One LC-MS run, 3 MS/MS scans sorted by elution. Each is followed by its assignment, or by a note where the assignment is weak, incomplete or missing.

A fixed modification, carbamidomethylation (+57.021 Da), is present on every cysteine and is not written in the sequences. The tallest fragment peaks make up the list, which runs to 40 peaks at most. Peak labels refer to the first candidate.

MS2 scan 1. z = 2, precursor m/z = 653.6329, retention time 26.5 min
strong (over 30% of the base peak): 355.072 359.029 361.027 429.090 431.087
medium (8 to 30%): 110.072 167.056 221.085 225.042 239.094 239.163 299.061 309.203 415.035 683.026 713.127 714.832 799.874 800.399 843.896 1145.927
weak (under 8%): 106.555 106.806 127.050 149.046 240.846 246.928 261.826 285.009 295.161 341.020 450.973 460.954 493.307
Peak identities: -
Potential peptides: unassigned
Measured neutral mass: 1305.251 Da

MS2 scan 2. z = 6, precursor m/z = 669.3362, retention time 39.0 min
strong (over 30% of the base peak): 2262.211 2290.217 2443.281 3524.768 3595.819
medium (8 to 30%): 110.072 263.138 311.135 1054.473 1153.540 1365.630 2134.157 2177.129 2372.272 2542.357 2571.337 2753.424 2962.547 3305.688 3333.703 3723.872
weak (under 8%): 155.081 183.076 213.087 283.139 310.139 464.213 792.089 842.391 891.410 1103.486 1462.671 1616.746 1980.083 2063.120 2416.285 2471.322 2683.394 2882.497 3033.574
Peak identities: -
Potential peptides: no confident match
Measured neutral mass: 4009.974 Da

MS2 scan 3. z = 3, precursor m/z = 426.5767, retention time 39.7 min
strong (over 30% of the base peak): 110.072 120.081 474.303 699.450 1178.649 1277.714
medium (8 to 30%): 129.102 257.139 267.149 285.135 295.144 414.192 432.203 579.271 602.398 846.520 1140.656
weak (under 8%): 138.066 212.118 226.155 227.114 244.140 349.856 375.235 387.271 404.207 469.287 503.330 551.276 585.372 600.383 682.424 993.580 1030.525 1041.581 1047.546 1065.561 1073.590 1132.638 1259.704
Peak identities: 387.271 y3; 474.303 y4; 602.398 y5; 699.450 y6; 846.520 y7; 993.580 y8; 1140.656 y9; 285.135 b2; 432.203 b3; 579.271 b4; 1047.546 b8; 585.372 y5-17; 682.424 y6-17; 414.192 b3-18; 1030.525 b8-17; 257.139 a2; 404.207 a3; 551.276 a4; 1277.714 precursor; 226.155 PK internal; 244.140 SR internal; 267.149 FF-28 internal; 295.144 FF internal; 469.287 PKSR internal; 110.072 H immonium; 120.081 F immonium
Potential peptides:
  HFFFPKSRIV [0.99]
Modifications: none | Calculated mass: 1276.7081 Da | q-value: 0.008 | Measured neutral mass: 1276.708 Da | Residues whose order the peaks leave open: I9-V10

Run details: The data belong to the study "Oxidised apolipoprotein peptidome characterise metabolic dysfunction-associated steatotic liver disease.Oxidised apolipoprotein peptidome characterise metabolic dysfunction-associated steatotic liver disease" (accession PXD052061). The sample under study is from Homo sapiens. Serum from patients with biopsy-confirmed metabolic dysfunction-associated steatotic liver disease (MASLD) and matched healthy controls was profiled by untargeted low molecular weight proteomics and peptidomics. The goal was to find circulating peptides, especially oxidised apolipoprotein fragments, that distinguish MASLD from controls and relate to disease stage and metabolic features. Sample details: material: serum. The peptides were measured without protease digestion. Data acquired on Q Exactive.